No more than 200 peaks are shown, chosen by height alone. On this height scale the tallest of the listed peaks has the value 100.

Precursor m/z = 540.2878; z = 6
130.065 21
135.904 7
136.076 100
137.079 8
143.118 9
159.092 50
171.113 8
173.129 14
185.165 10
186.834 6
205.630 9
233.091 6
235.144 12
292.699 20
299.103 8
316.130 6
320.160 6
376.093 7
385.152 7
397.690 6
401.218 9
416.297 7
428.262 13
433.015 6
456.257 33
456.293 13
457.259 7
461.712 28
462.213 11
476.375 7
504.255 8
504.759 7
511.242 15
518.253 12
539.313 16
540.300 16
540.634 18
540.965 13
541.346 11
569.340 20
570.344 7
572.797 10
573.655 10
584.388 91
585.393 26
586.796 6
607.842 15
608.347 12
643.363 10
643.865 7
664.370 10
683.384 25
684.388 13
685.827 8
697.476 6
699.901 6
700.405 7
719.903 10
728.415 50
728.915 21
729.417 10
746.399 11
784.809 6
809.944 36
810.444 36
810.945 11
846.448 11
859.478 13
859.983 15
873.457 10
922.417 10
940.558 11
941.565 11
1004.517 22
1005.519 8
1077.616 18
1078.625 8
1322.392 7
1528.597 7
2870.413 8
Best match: ERGIINYGTWESLVYGIAHHNELPALRK (confidence 99%)
Mods: none
Monoisotopic mass: 3235.6891 Da
Error: -1.8 ppm
Backbone bonds with an ion: 16 of 27
Organism: Trichoplusia ni
Assigned peaks: 136.076 (Imm-Y) | 584.388 (y5) | 728.415 (y13(2+)) | 159.092 (Imm-W) | 810.444 (y14(2+) 13C) | 809.944 (y14(2+)) | 456.257 (b4) | 585.393 (y5 13C) | 683.384 (b6) | 1004.517 (b9) | 728.915 (y13(2+) 13C) | 292.699 (y5(2+)) | 569.340 (b5) | 1077.616 (y9) | 859.983 (y15(2+) 13C) | 607.842 (y10(2+)) | 684.388 (b6 13C) | 428.262 (a4) | 859.478 (y15(2+)) | 608.347 (y10(2+) 13C) | 810.945 (y14(2+) 13C2) | 846.448 (b7) | 940.558 (y8) | 941.565 (y8 13C) | 541.346 (a5) | 643.363 (y11(2+)) | 729.417 (y13(2+) 13C2) | 719.903 (y13-17(2+)) | 143.118 (GI-28 internal) | 1005.519 (b9 13C) | 171.113 (GI internal) | 137.079 (Imm-Y 13C) | 1078.625 (y9 13C) | 643.865 (y11(2+) 13C) | 416.297 (y3) | 570.344 (b5 13C) | 457.259 (b4 13C) | 700.405 (y12(2+) 13C) | 320.160 (VYG internal) | 699.901 (y12(2+)) | 697.476 (y6) | 586.796 (b10-18(2+)) | 316.130 (WE internal)

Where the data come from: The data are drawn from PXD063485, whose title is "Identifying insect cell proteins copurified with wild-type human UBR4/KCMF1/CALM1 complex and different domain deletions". Organism: Trichoplusia ni. Sample details: strain: High Five cells; material: purified recombinant human UBR4/KCMF1/CALM1 complex with copurified insect proteins; extract: HisTrap affinity and size-exclusion purification. Protein digestion was performed with trypsin. The instrument was Orbitrap Exploris 480, and the fragmentation method was HCD.